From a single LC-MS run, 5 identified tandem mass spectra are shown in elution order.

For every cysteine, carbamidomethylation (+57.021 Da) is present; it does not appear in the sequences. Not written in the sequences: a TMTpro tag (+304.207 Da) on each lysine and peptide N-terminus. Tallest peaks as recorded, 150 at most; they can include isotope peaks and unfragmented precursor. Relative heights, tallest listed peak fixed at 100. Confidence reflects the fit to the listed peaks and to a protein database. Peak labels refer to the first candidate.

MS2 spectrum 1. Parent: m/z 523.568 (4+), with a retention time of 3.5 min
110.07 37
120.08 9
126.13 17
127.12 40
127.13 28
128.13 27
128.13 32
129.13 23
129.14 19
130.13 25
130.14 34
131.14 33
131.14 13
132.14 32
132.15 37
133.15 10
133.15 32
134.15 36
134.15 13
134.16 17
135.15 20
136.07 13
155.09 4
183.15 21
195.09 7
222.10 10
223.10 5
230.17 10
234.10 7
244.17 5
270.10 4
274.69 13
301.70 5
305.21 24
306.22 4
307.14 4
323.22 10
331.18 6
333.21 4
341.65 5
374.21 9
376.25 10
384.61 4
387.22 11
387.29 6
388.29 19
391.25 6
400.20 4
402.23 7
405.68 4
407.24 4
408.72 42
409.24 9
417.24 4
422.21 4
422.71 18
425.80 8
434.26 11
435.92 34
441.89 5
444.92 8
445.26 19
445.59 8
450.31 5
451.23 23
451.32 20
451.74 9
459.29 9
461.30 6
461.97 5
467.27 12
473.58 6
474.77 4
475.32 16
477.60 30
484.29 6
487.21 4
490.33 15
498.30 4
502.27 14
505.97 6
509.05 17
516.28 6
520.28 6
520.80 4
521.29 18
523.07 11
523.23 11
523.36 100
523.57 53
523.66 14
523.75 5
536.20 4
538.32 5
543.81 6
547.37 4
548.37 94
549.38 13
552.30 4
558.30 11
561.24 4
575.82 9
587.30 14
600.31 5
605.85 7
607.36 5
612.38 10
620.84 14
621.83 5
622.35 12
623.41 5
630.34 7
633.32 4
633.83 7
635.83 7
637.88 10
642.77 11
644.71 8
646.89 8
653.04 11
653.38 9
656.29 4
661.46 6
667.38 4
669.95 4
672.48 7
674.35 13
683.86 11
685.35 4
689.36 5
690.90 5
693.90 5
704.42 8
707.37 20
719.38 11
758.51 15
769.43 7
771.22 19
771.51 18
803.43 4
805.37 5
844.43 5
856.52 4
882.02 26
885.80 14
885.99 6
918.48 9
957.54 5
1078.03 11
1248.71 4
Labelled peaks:
  451.32 y1 +K
  548.37 y2 +P
  274.69 y2 2+
  661.46 y3 +L
  758.51 y4 +P
  434.26 b1 +E
  521.29 b2 +S
  707.37 b3 +W
  844.43 b4 +H
  422.71 b4 2+
  451.23 b5 2+ +G
  667.38 b6 2+ +K
  445.26 b6 3+
  477.60 b7 3+ +P
  689.36 b3-H2O
  523.57 precursor 4+
  110.07 immonium H
  305.21 cleaved tag
  126.13 reporter
  127.12 reporter
  127.13 reporter
  128.13 reporter
  128.13 reporter
  129.13 reporter
  129.14 reporter
  130.13 reporter
  130.14 reporter
  131.14 reporter
  131.14 reporter
  132.14 reporter
  132.15 reporter
  133.15 reporter
  133.15 reporter
  134.15 reporter
  134.15 reporter
  134.16 reporter
  135.15 reporter
  306.22 cleaved tag iso1
  445.59 b6 3+ iso1
  549.38 y2 iso1
Suggested sequence: ESWHGKPLPK
Confidence: firm, 99%
Bonds covered: 9 of 9
Precursor neutral mass: 2090.243 Da

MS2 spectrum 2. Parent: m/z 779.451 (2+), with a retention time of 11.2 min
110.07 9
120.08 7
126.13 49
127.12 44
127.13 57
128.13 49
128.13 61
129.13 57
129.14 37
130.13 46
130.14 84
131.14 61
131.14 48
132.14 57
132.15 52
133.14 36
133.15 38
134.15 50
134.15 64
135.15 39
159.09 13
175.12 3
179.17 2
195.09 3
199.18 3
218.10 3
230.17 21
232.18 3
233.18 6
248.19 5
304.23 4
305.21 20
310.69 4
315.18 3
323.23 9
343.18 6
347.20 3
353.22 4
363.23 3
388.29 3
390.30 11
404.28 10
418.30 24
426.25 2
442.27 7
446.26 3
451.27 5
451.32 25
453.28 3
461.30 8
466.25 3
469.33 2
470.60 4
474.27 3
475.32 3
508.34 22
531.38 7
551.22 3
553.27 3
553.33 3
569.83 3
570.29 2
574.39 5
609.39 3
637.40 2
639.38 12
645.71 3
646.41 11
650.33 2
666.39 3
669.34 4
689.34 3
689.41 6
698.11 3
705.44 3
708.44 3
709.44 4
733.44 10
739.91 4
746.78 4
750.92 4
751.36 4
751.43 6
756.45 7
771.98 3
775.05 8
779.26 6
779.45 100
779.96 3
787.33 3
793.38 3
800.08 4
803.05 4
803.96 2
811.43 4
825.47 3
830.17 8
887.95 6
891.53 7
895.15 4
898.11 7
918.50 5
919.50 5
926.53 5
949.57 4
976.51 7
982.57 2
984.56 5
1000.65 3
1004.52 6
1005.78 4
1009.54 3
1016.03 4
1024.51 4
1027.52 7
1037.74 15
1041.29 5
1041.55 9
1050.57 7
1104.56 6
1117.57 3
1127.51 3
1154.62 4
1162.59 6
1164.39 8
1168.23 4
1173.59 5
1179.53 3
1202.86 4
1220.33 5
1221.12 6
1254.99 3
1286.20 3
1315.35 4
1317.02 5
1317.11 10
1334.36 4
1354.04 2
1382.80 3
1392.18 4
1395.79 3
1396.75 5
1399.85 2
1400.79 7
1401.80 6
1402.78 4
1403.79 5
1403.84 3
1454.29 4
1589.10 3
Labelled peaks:
  451.32 y1 +K
  508.34 y2 +G
  639.38 y3 +M
  1027.52 y6 +DSW
  418.30 b1 +L
  531.38 b2 +I
  646.41 b3 +D
  733.44 b4 +S
  1050.57 b6 +WM
  390.30 a1
  705.44 a4
  779.45 precursor 2+
  159.09 immonium W
  305.21 cleaved tag
  126.13 reporter
  127.12 reporter
  127.13 reporter
  128.13 reporter
  128.13 reporter
  129.13 reporter
  129.14 reporter
  130.13 reporter
  130.14 reporter
  131.14 reporter
  131.14 reporter
  132.14 reporter
  132.15 reporter
  133.14 reporter
  133.15 reporter
  134.15 reporter
  134.15 reporter
  135.15 reporter
  779.96 precursor 2+ iso1
Suggested sequence: LIDSWMGK
Confidence: firm, 99%
Bonds covered: 7 of 7
Precursor neutral mass: 1556.887 Da

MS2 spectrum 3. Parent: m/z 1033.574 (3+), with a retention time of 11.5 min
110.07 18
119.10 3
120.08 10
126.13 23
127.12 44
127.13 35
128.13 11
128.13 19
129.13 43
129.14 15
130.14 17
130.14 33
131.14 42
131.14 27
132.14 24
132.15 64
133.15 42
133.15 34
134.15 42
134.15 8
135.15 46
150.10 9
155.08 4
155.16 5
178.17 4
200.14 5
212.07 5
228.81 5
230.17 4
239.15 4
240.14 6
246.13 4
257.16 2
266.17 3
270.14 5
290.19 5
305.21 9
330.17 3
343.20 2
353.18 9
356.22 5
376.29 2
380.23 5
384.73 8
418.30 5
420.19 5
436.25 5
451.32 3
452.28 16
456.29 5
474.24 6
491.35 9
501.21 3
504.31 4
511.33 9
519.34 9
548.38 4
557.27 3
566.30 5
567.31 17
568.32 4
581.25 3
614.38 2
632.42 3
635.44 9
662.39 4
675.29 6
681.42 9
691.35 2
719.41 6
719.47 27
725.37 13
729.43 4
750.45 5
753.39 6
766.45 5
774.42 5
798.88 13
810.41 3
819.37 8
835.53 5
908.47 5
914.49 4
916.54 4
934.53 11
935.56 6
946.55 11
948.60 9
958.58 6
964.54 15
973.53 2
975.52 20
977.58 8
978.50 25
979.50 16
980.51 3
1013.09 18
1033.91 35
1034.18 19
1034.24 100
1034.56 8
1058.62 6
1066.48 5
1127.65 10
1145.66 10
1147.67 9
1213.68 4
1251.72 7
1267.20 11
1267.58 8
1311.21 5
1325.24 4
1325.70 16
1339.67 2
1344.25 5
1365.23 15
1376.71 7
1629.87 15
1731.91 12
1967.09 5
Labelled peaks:
  451.32 y1 +K
  635.44 y3 +LA
  1145.66 y8
  452.28 b1 +F
  567.31 b2 +D
  753.39 b3 +W
  810.41 b4 +G
  978.50 b6 +PA
  916.54 y6-H2O
  1127.65 y8-H2O
  120.08 immonium F
  305.21 cleaved tag
  126.13 reporter
  127.12 reporter
  127.13 reporter
  128.13 reporter
  128.13 reporter
  129.13 reporter
  129.14 reporter
  130.14 reporter
  130.14 reporter
  131.14 reporter
  131.14 reporter
  132.14 reporter
  132.15 reporter
  133.15 reporter
  133.15 reporter
  134.15 reporter
  134.15 reporter
  135.15 reporter
  568.32 b2 iso1
  979.50 b6 iso1
Suggested sequence: FDWGPAPPTTFKPNSPDLAK
Confidence: good, 90%
Bonds covered: 8 of 19
Precursor neutral mass: 3097.700 Da

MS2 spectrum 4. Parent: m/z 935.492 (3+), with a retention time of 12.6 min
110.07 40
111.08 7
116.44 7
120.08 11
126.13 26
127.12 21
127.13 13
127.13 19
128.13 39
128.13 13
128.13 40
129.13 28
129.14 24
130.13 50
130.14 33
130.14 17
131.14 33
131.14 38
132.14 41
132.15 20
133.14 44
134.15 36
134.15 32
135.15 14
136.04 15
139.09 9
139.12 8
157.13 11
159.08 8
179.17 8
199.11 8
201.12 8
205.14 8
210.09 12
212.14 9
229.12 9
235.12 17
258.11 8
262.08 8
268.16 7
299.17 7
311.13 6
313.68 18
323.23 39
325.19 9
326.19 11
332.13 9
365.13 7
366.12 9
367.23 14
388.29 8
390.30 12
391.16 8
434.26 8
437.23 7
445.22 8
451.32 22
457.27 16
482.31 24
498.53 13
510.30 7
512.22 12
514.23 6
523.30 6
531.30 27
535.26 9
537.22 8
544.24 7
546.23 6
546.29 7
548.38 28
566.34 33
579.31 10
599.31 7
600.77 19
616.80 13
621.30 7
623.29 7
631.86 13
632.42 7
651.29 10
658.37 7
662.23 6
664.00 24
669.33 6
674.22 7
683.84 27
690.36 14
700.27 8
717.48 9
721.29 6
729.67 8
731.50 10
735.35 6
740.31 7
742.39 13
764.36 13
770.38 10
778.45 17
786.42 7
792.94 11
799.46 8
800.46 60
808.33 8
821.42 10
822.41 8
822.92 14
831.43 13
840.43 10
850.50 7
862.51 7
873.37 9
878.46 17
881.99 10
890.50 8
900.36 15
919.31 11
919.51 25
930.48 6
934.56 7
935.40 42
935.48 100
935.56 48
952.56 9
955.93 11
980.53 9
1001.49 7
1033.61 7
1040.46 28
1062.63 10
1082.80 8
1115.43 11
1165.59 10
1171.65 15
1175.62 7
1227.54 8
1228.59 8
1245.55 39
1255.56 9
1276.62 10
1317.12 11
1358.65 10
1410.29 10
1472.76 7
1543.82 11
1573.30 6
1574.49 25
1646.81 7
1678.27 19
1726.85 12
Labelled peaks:
  451.32 y1 +K
  566.34 y2 +D
  800.46 y4 +PH
  457.27 y5 2+ +I
  631.86 y8 2+ +TTF
  669.33 b3 +FGC
  770.38 b4 +T
  1245.55 b8
  1358.65 b9 +I
  1227.54 b8-H2O
  1726.85 b13-H2O
  742.39 a4
  299.17 int. NIA
  110.07 immonium H
  120.08 immonium F
  126.13 reporter
  127.12 reporter
  127.13 reporter
  127.13 reporter
  128.13 reporter
  128.13 reporter
  128.13 reporter
  129.13 reporter
  129.14 reporter
  130.13 reporter
  130.14 reporter
  130.14 reporter
  131.14 reporter
  131.14 reporter
  132.14 reporter
  132.15 reporter
  133.14 reporter
  134.15 reporter
  134.15 reporter
  135.15 reporter
Suggested sequence: FGCTVDM(ox)NIALTTFIPHDK
Confidence: good, 90%
Bonds covered: 9 of 18
Precursor neutral mass: 2803.454 Da

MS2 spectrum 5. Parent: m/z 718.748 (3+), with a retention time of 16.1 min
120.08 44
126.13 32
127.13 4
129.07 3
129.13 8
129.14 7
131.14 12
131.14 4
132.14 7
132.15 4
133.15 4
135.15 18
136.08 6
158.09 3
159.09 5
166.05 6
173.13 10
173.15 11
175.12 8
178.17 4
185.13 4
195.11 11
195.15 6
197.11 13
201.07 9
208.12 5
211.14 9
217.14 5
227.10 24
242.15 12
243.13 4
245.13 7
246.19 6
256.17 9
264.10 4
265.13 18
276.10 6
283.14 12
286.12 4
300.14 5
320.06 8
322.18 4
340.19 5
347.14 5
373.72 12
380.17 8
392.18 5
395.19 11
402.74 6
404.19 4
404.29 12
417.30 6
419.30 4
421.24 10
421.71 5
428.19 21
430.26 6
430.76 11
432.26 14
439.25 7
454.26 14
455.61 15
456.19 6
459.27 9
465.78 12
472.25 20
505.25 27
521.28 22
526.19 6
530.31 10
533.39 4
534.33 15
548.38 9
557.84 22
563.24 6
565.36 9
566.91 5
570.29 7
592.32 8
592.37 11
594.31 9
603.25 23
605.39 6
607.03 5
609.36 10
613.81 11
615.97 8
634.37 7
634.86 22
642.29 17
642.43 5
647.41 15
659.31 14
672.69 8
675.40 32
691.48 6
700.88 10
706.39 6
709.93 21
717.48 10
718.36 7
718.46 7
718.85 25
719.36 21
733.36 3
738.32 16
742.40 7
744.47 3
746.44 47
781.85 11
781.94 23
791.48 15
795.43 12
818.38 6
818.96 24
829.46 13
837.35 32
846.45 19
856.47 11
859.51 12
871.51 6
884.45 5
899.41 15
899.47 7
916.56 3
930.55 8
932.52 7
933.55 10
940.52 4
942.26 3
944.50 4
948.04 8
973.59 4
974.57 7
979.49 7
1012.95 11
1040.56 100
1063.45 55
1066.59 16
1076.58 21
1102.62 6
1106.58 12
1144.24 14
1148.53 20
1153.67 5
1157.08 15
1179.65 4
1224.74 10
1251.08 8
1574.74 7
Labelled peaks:
  175.12 y1 +R
  505.25 y4 +AVC
  733.36 y6 +LD
  846.45 y7 +L
  472.25 y8 2+ +P
  1040.56 y9 +P
  675.40 b4
  746.44 b5 +A
  859.51 b6 +L
  930.55 b7 +A
  158.09 y1-NH3
  603.25 y5-NH3
  256.17 int. AAL
  439.25 int. PLLD
  609.36 int. PLLDAV
  126.13 reporter
  127.13 reporter
  129.13 reporter
  129.14 reporter
  131.14 reporter
  131.14 reporter
  132.14 reporter
  132.15 reporter
  133.15 reporter
  135.15 reporter
Suggested sequence: LDAAALAALPPLLDAVCR
Confidence: firm, 99%
Bonds covered: 10 of 17
Precursor neutral mass: 2153.222 Da

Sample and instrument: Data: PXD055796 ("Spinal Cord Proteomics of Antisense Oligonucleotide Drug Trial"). Material from Homo sapiens was analysed. Recorded for this sample: run type: fraction series; material: spinal cord tissue; extract: high-pH reversed-phase peptide fraction; fraction: 25. The peptides result from digestion with trypsin. Spectra from Orbitrap Astral, fragmentation method HCD.